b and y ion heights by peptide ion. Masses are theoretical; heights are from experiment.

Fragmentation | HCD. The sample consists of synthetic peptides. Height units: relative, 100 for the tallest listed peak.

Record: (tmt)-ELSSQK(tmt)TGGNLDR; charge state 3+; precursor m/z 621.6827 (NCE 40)
175.119 ... 100 y1
290.146 ... 4 y2
359.213 ... 33 b1
403.230 ... 3 y3
472.297 ... 13 b2
517.273 ... 2 y4
545.314 ... 4 y8++
559.329 ... 11 b3
566.342 ... 15 b6++
574.294 ... 5 y5
609.344 ... 3 y9++
616.866 ... 4 b7++
631.316 ... 11 y6
645.377 ... 5 b8++
646.361 ... 9 b4
652.860 ... 6 y10++
673.888 ... 9 b9++
696.376 ... 12 y11++
730.909 ... 23 b10++
732.363 ... 13 y7
752.918 ... 13 y12++
774.419 ... 9 b5
787.451 ... 4 b11++
844.965 ... 27 b12++
1304.712 ... 2 y10
1391.744 ... 3 y11

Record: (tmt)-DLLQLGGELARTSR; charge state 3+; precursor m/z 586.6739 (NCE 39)
175.119 ... 49 y1
260.154 ... 3 y4++
262.151 ... 9 y2
295.672 ... 5 y5++
345.197 ... 52 b1
352.214 ... 63 y6++
363.199 ... 20 y3
416.735 ... 3 y7++
445.246 ... 6 y8++
458.281 ... 82 b2
473.757 ... 15 y9++
519.300 ... 2 y4
530.299 ... 21 y10++
571.365 ... 100 b3
590.337 ... 4 y5
594.328 ... 16 y11++
650.870 ... 17 y12++
698.411 ... 10 b11++
699.424 ... 66 b4
703.421 ... 4 y6
707.412 ... 48 y13++
748.935 ... 2 b12++
792.451 ... 14 b13++
812.508 ... 7 b5
869.529 ... 4 b6
889.485 ... 2 y8
926.551 ... 4 b7
946.506 ... 7 y9
1055.593 ... 8 b8
1059.591 ... 3 y10
1187.649 ... 1 y11

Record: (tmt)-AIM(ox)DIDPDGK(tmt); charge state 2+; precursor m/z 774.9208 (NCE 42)
301.207 ... 86 b1
376.276 ... 15 y1
414.291 ... 34 b2
433.297 ... 100 y2
548.324 ... 6 y3
561.327 ... 1 b3
645.377 ... 86 y4
676.354 ... 5 b4
760.404 ... 5 y5
873.488 ... 3 y6
904.465 ... 1 b6
988.515 ... 1 y7

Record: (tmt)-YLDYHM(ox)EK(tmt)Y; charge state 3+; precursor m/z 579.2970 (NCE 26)
393.234 ... 1 b1
408.212 ... 3 y4++
461.237 ... 23 b5++
476.742 ... 13 y5++
506.318 ... 1 b2
534.755 ... 11 b6++
539.339 ... 12 y2
599.276 ... 7 b7++
621.345 ... 100 b3
668.382 ... 23 y3
784.408 ... 34 b4
815.417 ... 27 y4
921.467 ... 4 b5

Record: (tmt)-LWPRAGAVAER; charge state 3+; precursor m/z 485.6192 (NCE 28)
175.119 ... 94 y1
237.637 ... 3 y4++
337.185 ... 1 y7++
343.254 ... 15 b1
375.199 ... 11 y3
391.747 ... 44 b4++
427.266 ... 4 b5++
463.762 ... 12 y9++
474.267 ... 14 y4
491.295 ... 10 b7++
529.334 ... 29 b2
540.829 ... 21 b8++
545.304 ... 4 y5
556.802 ... 13 y10++
576.348 ... 36 b9++
602.326 ... 14 y6
640.869 ... 100 b10++
673.363 ... 23 y7

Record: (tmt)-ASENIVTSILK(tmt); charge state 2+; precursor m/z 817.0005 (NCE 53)
301.207 ... 53 b1
376.276 ... 29 y1
388.239 ... 38 b2
489.360 ... 13 y2
517.282 ... 63 b3
602.444 ... 3 y3
631.325 ... 100 b4
689.476 ... 3 y4
744.409 ... 23 b5
790.524 ... 2 y5
843.477 ... 7 b6
944.525 ... 2 b7